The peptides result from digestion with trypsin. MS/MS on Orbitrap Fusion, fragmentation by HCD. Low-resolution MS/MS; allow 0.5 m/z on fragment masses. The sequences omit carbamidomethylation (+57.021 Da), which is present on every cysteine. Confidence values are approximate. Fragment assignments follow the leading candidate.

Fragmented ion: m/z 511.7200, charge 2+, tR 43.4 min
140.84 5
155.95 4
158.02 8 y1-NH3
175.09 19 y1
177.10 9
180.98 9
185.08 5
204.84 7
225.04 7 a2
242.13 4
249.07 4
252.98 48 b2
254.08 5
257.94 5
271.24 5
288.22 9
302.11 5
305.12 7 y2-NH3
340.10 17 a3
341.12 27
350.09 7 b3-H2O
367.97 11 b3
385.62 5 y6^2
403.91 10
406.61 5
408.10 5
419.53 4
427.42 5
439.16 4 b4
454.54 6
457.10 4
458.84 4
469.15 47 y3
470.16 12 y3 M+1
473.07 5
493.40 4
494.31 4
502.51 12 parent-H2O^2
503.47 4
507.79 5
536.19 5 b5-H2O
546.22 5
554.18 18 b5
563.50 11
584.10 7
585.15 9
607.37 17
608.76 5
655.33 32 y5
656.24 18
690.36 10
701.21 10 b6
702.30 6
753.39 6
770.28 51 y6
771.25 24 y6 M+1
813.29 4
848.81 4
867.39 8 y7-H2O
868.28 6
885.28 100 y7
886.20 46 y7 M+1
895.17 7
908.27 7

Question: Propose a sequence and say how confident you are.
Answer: HDDADFFR
Estimated confidence: secure, 99%

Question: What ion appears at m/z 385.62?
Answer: The peak at m/z 385.62 is the ion y6^2, which here means the last 6 residues (DADFFR), charge 2+.

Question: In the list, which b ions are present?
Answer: b2, b3, b4, b5 and b6.

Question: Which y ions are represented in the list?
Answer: y1, y3, y5, y6 and y7.